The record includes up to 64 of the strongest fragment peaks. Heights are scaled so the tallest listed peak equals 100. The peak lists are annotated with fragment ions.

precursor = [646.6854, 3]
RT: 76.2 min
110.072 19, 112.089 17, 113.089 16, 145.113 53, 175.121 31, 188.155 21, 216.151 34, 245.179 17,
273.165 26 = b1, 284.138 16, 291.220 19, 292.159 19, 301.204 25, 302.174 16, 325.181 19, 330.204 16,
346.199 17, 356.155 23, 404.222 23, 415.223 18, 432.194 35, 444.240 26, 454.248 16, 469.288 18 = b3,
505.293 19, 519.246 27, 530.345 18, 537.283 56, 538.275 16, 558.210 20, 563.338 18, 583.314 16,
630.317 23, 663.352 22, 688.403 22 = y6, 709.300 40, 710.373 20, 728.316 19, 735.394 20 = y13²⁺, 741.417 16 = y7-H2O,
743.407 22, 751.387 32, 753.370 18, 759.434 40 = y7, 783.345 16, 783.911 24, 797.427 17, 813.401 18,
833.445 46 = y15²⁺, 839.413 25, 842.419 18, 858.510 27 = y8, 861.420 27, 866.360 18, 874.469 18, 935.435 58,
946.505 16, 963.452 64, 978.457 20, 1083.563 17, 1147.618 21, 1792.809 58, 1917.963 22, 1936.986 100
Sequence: (itraq4)-QPVPQDRDVATEALRV
Est. probability: 90%
Elemental formula: C80[13C]3H140N25[15N]O27 | Explained intensity: 13% | Backbone bonds with an ion: 5 of 15 | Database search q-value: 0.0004 | From protein: UDP-N-acetylmuramoyl-L-alanyl-D-glutamate--2,6-diaminopimelate ligase (murE, A0A2W1K6V8) | Position in protein: 468-483 | Measured neutral mass: 1937.034 Da | Residues whose order the peaks leave open: P2-V3, P4-D8, T11-V16

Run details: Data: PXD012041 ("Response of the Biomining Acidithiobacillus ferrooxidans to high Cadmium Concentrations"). This sample is of Acidithiobacillus ferrooxidans ATCC 53993 origin. Experimental condition: strain: ATCC 53993; material: cells; itraq mix: control (114), adapted to 100 mM CdSO4 (115), 60 min shock in 75 mM CdSO4 (116). Protease used: trypsin. Note that the instrument was TripleTOF 5600.